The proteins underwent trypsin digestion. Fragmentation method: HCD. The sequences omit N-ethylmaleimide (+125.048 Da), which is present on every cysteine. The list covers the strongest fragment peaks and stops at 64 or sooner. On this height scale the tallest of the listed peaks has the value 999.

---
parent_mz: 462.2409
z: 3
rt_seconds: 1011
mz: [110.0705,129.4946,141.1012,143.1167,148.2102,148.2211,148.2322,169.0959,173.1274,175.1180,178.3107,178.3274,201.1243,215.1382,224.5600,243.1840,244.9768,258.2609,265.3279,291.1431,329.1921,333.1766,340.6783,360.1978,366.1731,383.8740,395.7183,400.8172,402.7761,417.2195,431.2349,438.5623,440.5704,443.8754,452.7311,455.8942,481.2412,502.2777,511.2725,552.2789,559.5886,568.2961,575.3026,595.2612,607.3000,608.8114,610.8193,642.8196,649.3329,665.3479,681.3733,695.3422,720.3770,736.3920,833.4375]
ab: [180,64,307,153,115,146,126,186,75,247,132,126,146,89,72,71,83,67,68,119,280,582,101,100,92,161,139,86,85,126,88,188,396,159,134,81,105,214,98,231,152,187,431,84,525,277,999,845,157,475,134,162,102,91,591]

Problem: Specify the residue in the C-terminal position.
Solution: Arginine, written R.

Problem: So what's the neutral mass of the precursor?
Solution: It comes to 1383.701 Da, via (m/z − 1.00728) × 3.

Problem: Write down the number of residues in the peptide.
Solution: Number of residues: 16.

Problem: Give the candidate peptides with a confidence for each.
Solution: APPSAGAPAPGAGHAR (99%)

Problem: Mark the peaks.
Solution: Imm-H 110.07, a2 141.10, b2 169.10, y1 175.12, y7++ 333.18, y9++ 417.22, y15+++ 438.56, b6 481.24, y5 511.27, b7 552.28, y6 568.30, y14++ 608.81, b8 649.33, y7 665.35, b9 720.38, y8 736.39, y9 833.44